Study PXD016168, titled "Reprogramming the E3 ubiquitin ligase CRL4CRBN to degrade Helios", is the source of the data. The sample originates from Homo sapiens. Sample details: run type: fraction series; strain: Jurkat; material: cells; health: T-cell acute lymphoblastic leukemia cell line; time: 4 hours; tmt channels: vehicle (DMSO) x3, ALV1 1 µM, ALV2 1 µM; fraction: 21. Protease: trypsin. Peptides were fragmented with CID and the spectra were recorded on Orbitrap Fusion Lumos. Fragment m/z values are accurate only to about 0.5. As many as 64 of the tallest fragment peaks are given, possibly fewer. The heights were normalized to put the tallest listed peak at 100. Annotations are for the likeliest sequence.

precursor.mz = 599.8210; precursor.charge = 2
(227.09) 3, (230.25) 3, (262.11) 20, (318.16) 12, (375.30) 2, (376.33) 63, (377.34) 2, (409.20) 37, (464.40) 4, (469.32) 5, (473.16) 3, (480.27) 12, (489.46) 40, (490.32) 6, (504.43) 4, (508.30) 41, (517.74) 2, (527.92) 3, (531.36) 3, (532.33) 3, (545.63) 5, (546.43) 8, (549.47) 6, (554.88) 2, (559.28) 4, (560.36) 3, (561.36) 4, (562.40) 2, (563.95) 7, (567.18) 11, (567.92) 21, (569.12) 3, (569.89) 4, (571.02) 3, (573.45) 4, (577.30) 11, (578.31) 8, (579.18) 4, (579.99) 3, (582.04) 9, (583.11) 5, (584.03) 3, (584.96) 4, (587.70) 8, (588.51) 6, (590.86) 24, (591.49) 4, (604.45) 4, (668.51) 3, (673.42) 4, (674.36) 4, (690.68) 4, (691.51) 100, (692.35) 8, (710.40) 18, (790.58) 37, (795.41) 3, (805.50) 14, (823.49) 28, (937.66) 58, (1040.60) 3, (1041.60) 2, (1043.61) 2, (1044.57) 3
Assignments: 691.51 is y4, 376.33 is y1, 937.66 is y6, 508.30 is b4, 489.46 is y2, 790.58 is y5, 409.20 is b3, 823.49 is b7, 590.86 is p-18^2, 262.11 is b2, 710.40 is b6, 805.50 is b7-18, 480.27 is a4, 577.30 is b5-18, 549.47 is y7^2, 469.32 is y6^2, 604.45 is y3, 673.42 is y4-18, 795.41 is a7, 377.34 is y1 13C
Match: TC[+57.0215]FVSDLK[+229.1629]
Confidence in the match: secure
PTMs: carbamidomethylation on C2 and a TMT 6/10/11-plex tag on K8
Calculated mass: 1197.6267 Da
Error: +0.7 ppm
Backbone bonds with an ion: 7 of 7
From protein: Actin-related protein 10 (ACTR10, Q9NZ32)
Residues: 214-221
Organism: Homo sapiens